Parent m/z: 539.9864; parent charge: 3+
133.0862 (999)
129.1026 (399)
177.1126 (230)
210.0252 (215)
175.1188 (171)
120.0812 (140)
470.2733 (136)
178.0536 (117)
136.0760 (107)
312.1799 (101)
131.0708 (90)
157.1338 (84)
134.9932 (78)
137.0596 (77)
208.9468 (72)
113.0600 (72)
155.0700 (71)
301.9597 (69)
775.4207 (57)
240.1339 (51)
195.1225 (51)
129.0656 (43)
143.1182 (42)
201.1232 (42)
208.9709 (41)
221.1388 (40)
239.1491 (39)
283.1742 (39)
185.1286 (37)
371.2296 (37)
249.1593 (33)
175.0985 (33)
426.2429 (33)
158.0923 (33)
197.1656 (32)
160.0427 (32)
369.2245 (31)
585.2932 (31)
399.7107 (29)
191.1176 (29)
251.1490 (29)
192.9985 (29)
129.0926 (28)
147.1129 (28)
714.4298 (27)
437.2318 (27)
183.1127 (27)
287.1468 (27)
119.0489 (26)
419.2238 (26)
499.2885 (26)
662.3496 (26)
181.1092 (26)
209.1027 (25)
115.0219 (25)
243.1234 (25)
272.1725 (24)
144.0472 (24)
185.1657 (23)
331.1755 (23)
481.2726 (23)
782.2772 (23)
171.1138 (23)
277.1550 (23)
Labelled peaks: nothing assigned
What it could be: not identified

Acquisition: Cation-exchange resin extraction of layers under shear; liquid-liquid protein extraction, in-gel tryptic digestion, desalting; LC-ESI-MS/MS on a Q Exactive HF. Experimental condition: organism: microbial community (aerobic granular sludge); extract: cation exchange resin layer extraction, protein. Protein digestion was performed with trypsin. Instrument used: Q Exactive HF.